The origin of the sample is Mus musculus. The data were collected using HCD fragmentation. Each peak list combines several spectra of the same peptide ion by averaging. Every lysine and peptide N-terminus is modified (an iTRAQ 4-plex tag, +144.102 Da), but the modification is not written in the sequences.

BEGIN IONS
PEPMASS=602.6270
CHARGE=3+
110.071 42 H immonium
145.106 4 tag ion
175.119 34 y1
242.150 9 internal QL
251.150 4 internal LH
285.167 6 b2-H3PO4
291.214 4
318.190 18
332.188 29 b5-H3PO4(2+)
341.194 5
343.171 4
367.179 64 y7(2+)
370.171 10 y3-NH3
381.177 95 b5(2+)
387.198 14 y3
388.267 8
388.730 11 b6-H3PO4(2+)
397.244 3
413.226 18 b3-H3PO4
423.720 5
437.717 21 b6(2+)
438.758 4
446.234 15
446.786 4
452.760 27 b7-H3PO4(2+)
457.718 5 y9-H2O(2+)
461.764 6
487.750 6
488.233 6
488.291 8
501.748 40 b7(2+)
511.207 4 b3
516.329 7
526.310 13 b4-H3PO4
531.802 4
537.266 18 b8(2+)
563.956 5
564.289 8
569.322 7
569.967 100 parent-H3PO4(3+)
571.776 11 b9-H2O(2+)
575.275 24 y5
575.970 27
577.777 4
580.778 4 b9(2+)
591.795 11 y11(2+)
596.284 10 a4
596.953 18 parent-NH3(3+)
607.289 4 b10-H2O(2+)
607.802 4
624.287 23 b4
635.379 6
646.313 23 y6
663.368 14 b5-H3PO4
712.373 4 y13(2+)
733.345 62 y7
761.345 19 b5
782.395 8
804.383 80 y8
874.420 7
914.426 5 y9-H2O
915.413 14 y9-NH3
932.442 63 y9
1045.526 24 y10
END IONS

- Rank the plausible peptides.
  * AS[Phospho]QLHLQASASTPDR (confidence 99%)